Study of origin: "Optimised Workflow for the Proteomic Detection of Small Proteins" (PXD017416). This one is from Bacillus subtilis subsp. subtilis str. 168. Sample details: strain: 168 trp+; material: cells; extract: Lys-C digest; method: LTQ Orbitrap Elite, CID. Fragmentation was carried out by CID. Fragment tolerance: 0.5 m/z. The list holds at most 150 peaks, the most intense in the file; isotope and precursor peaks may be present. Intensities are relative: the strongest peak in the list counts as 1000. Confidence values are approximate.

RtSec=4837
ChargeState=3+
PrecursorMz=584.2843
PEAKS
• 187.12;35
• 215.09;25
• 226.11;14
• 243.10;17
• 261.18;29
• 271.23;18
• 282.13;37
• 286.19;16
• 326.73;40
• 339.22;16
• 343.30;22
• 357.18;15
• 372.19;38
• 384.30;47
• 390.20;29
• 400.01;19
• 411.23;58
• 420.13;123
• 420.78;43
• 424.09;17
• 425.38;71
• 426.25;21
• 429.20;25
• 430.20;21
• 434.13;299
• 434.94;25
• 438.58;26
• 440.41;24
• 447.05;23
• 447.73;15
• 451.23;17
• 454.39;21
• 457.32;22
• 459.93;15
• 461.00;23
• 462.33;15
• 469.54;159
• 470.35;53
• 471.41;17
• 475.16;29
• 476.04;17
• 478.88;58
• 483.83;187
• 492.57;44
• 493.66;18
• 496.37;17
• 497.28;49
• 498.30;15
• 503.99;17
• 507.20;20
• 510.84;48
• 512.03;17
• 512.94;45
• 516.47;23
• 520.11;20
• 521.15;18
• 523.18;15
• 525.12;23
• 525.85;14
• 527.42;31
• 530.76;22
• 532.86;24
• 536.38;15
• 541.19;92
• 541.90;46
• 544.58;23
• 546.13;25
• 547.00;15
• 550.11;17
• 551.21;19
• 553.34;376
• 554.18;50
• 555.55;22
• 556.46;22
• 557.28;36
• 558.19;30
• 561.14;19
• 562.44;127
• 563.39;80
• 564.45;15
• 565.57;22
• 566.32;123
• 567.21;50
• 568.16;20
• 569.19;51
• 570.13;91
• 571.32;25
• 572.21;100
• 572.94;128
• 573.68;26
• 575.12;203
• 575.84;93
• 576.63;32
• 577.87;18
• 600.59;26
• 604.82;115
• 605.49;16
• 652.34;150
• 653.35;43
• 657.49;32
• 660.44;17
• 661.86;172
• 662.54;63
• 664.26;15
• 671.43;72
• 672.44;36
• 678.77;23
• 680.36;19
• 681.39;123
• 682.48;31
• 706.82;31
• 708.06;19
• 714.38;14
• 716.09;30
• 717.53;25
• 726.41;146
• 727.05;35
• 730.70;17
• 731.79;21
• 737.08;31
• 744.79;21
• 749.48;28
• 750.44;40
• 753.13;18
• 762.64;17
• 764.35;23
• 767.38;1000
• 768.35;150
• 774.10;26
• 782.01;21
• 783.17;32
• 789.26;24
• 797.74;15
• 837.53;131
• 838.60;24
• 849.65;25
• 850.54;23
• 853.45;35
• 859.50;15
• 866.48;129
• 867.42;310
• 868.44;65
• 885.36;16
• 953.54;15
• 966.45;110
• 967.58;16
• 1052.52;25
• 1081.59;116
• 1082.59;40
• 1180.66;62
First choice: EGLENRWVDVYENK (prob. 0.99)
Modified residues: none; Elemental formula: C77H115N21O26; Calculated mass: 1749.8322 Da; Error: -0.7 ppm; Explained intensity: 45%; Residues the ladder does not order: E1-G2, N13-K14
Labelled peaks:
b2	187.12
y2	261.18
y3	390.20
b4	429.20
y7++ or b7-H2O++	434.13
b8-H2O++	483.83
y4	553.34
y4 isotope	554.18
y9++	604.82
y5	652.34
y5 isotope	653.35
y10++	661.86
b11++ or b6-H2O	681.39
y11++	726.41
y6	767.38
y6 isotope	768.35
y7	866.48
b7-H2O	867.42
b7-H2O isotope	868.44
b8-H2O	966.45
b8-H2O isotope	967.58
y8	1052.52
b9-H2O	1081.59
b9-H2O isotope	1082.59